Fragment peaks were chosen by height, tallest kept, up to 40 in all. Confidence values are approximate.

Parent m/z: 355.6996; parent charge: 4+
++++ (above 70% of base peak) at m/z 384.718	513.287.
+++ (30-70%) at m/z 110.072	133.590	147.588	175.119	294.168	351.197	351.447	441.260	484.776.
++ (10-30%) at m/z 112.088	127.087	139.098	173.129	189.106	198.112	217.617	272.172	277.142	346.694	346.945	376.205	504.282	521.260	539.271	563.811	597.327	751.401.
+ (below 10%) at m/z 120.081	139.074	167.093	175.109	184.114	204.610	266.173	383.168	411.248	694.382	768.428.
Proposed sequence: RHTGSIGPWRPR
Confidence: 99%
Mods: none; Molecular formula: C62H98N24O15; Monoisotopic mass: 1418.7643 Da; Precursor error: +3.5 ppm; Matched intensity: 82%; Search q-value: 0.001; Organism: Methanococcus maripaludis; Precursor neutral mass: 1418.769 Da; Termini: one end was not made by the enzyme; Order not shown by the fragments: R1-H2, G7-R10
Assigned peaks: 110.07 is imm. H; 112.09 is imm. R-NH3; 139.07 is b2-NH3²⁺; 147.59 is b2²⁺; 175.12 is y1; 189.11 is b3-H2O²⁺; 198.11 is b3²⁺; 217.62 is b4-H2O²⁺; 266.17 is a2; 272.17 is y2; 277.14 is b2-NH3; 294.17 is b2; 351.20 is precursor-H2O⁴⁺; 351.45 is precursor-H2O⁴⁺+i; 383.17 is internal-HTGS; 384.72 is y6²⁺; 411.25 is y3-NH3; 441.26 is y7²⁺; 484.78 is y8²⁺; 504.28 is y9-H2O²⁺; 513.29 is y9²⁺; 521.26 is b5-H2O; 539.27 is b5; 563.81 is y10²⁺; 597.33 is y4-NH3; 694.38 is y5-NH3; 751.40 is y6-NH3; 768.43 is y6

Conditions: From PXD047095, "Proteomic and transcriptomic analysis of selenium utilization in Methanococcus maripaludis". Origin (species): Methanococcus maripaludis. Experimental condition: strain: JJ (DSM 2067); genome: CP026606; material: cells; medium: McSe medium. enzyme=trypsin. The instrument in this experiment was Q Exactive; ions were fragmented by HCD.